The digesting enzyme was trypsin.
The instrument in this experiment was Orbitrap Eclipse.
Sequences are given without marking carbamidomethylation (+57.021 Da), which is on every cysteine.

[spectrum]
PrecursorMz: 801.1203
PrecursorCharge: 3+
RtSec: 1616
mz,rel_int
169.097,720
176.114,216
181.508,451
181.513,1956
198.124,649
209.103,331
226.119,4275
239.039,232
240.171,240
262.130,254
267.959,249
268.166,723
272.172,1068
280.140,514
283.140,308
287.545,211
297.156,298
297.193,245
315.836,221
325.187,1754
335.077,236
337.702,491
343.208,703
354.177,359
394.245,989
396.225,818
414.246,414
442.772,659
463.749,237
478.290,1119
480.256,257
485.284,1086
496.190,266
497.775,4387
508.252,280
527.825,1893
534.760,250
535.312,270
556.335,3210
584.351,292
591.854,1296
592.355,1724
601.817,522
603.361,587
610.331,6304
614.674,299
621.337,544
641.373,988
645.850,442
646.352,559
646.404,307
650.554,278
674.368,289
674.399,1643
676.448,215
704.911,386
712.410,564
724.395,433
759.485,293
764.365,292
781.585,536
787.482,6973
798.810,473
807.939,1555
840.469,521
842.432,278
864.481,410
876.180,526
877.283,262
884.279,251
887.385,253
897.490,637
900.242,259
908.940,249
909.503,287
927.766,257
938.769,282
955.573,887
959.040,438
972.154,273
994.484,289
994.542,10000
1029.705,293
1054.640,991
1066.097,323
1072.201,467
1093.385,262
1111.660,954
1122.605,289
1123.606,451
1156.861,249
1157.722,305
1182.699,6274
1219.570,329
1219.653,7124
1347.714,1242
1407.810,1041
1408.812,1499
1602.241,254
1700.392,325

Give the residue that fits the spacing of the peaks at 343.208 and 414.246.
A gap of 71.038 fits alanine (A), residue mass 71.037.

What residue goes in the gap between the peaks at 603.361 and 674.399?
Taking the difference yields 71.038, in agreement with alanine (A), residue mass 71.037.

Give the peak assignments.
[(272.172, "y2"), (343.208, "y3"), (414.246, "y4"), (485.284, "y5"), (584.351, "y6"), (641.373, "y7"), (712.410, "y8"), (840.469, "y10"), (897.490, "y11"), (994.542, "y12"), (497.775, "y12^2+"), (1122.605, "y13"), (1219.653, "y14"), (610.331, "y14^2+"), (645.850, "y15^2+"), (1347.714, "y16"), (807.939, "y19^2+"), (864.481, "y20^2+"), (209.103, "b2"), (280.140, "b3"), (603.361, "b6"), (674.399, "b7"), (337.702, "b7^2+"), (787.482, "b8"), (394.245, "b8^2+"), (442.772, "b9^2+"), (955.573, "b10"), (478.290, "b10^2+"), (1054.640, "b11"), (527.825, "b11^2+"), (1111.660, "b12"), (556.335, "b12^2+"), (1182.699, "b13"), (591.854, "b13^2+"), (1407.810, "b15"), (909.503, "b21^2+"), (959.040, "b22^2+"), (601.817, "y14-NH3^2+"), (262.130, "b3-H2O"), (646.404, "a7"), (759.485, "a8"), (169.097, "int. AP"), (198.124, "int. PQ-CO"), (226.119, "int. PQ"), (268.166, "int. PAV"), (283.140, "int. QPG"), (297.156, "int. APQ"), (325.187, "int. PAVG"), (354.177, "int. GAPQ"), (396.225, "int. PAVGA"), (508.252, "int. PQPGGA"), (592.355, "b13^2+ 13C"), (646.352, "y15^2+ 13C"), (1408.812, "b15 13C")]

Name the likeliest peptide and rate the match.
- HAAPLLALPAVGAPQPGGAAGVAAAPR - confident

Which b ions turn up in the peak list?
b2, b3, b6, b7, b8, b9, b10, b11, b12, b13, b15, b21 and b22.

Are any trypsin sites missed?
The peptide contains none.

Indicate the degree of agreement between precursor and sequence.
Theoretical m/z = 801.1203, thus error = 0.0 ppm.

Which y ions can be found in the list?
y2, y3, y4, y5, y6, y7, y8, y10, y11, y12, y13, y14, y15, y16, y19 and y20.